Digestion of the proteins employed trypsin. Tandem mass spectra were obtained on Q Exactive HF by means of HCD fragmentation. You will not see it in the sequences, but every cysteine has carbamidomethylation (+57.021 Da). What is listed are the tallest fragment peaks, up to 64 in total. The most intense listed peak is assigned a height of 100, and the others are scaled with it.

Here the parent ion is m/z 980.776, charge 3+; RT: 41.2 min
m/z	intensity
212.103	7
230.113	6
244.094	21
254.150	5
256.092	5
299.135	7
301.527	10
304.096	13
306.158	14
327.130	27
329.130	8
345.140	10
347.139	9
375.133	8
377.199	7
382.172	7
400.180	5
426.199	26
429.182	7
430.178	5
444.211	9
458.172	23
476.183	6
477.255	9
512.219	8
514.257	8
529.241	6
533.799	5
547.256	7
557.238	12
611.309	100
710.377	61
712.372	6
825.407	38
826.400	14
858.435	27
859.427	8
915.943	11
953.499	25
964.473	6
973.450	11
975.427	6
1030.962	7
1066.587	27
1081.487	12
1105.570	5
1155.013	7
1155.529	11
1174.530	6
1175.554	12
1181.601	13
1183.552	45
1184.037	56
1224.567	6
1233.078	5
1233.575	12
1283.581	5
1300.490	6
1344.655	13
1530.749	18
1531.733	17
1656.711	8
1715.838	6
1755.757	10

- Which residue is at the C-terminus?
  Arginine [R].

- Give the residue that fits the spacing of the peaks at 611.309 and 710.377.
  Gap: 99.068 | Match: valine (V) | Residue mass: 99.068

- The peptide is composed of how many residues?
  The peptide is 27 residues long.

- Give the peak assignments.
  306.158: y2 | 377.199: y3 | 514.257: y4 | 611.309: y5 | 710.377: y6 | 825.407: y7 | 953.499: y8 | 477.255: y8++ | 1066.587: y9 | 533.799: y9++ | 1181.601: y10 | 1344.655: y11 | 1530.749: y13 | 1715.838: y15 | 858.435: y15++ | 915.943: y16++ | 973.450: y17++ | 1030.962: y18++ | 1081.487: y19++ | 1155.013: y20++ | 1183.552: y21++ | 1233.078: y22++ | 1283.581: y23++ | 304.096: b3 | 375.133: b4 | 476.183: b5 | 1174.530: y21-H2O++ | 1224.567: y22-NH3++ | 458.172: b5-H2O | 557.238: b6-H2O | 347.139: a4 | 212.103: int. GAT-H2O | 230.113: int. GAT | 244.094: int. N(+0.98)GA | 345.140: int. N(+0.98)GAT | 1233.575: y22++ M+1

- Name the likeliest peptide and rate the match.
  1. MN(+0.98)GATVGFTDDDGKGEYDIKDVPHAMR [0.95]

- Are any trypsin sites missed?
  Cleavage did not occur after K14 and K20; the total is 2.

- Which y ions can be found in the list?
  y2, y3, y4, y5, y6, y7, y8, y9, y10, y11, y13, y15, y16, y17, y18, y19, y20, y21, y22 and y23.

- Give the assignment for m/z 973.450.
  At m/z 973.450 the ion is y17++, which denotes the last 17 residues (DDGKGEYDIKDVPHAMR), charge 2+.